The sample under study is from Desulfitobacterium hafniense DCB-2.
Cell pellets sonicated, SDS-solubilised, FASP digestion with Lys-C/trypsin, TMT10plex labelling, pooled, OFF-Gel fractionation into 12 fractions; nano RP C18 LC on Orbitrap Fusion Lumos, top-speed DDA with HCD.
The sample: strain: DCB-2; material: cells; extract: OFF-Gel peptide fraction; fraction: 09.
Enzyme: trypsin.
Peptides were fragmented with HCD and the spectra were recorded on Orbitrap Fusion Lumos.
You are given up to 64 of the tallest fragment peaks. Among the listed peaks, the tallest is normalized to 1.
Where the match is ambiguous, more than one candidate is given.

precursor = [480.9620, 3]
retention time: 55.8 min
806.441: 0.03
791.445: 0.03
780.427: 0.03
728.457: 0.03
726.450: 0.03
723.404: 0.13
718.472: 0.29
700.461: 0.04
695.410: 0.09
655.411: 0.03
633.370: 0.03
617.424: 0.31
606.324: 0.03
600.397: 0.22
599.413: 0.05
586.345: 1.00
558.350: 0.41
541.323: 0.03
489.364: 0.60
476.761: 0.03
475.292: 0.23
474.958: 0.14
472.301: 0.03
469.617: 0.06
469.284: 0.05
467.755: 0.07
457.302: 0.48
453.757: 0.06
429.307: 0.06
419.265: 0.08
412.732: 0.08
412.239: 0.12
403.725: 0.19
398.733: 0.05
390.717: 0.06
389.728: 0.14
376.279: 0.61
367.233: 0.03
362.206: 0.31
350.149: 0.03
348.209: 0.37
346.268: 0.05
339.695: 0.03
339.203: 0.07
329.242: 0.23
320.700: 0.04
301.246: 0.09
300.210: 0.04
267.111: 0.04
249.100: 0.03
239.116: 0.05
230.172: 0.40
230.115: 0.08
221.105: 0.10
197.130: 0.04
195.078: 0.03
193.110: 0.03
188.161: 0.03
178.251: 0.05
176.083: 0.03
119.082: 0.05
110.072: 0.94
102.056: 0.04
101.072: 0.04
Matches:
1) [TMT6plex]-VQEHTQLK[TMT6plex] [99%]
PTMs: a TMT 6/10/11-plex tag on the N-terminus and a TMT 6/10/11-plex tag on K8
Matched intensity: 81%
Cleavages seen: 7 of 7
Species: Desulfitobacterium hafniense
Observed mass: 1439.864 Da
Residues whose order the peaks leave open: none
Interpreted peaks:
y1: 376.28
y2: 489.36
y3: 617.42
y4: 718.47
b1: 329.24
b2: 457.30
b3: 586.35
b4: 723.40
b4^2: 362.21
b5^2: 412.73
b6^2: 476.76
y3-H2O: 599.41
y3-NH3: 600.40
y4-H2O: 700.46
y5-H2O^2: 419.27
b5-H2O: 806.44
b5-H2O^2: 403.73
b6-H2O^2: 467.76
a1: 301.25
a2: 429.31
a3: 558.35
a4: 695.41
prec-H2O^3: 474.96
int. HT-H2O: 221.11
int. TQ: 230.12
int. HT: 239.12
int. EH-H2O: 249.10
int. EH: 267.11
imm Q: 101.07
imm E: 102.06
imm H: 110.07
whole tag: 230.17
prec-H2O^3 13C: 475.29